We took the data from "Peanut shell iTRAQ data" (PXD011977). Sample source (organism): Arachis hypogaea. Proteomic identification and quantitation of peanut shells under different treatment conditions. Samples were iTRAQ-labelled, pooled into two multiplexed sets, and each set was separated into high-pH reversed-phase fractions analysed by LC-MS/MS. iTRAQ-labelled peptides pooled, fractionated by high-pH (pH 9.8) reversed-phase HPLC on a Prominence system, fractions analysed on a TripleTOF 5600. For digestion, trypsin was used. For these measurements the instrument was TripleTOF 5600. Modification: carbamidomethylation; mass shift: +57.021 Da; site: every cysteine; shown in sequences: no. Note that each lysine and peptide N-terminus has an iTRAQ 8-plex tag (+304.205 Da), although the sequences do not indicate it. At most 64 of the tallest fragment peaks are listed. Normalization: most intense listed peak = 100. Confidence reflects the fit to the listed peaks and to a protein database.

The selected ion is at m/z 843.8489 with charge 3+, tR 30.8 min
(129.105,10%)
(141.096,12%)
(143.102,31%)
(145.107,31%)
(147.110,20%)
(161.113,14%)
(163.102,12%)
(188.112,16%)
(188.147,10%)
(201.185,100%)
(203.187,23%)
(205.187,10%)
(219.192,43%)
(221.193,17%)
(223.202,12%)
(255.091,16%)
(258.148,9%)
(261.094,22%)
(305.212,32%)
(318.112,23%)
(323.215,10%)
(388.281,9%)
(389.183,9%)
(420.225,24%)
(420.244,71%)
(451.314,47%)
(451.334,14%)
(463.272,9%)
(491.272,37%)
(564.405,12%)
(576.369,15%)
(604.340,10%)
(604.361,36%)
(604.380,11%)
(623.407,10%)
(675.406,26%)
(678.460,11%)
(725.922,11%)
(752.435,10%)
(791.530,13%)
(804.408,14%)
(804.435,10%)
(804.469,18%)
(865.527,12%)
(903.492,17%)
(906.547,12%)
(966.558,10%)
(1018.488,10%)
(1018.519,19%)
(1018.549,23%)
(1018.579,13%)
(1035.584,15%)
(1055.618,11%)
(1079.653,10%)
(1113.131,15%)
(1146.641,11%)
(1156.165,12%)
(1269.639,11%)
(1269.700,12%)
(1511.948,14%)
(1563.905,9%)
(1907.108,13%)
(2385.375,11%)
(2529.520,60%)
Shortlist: {"DALAEVDKITLETAK": "high"}
Modified residues: only the fixed ones; Elemental formula: C91[13C]21H193N26[15N]3O35; Theoretical neutral mass: 2528.4829 Da; Observed mass: 2528.525 Da; Residues whose order the peaks leave open: T13-A14
Peak annotations:
y1: 451.314
y3: 623.407
y4: 752.435
y5: 865.527
y6: 966.558
y7: 1079.653
y8: 1511.948
y14^2+: 1055.618
b1: 420.244
b2: 491.272
b3: 604.361
b4: 675.406
b5: 804.435
b6: 903.492
b7: 1018.549
b8^2+: 725.922
b9: 1563.905
b12: 1907.108
a2: 463.272
a3: 576.369
whole tag: 305.212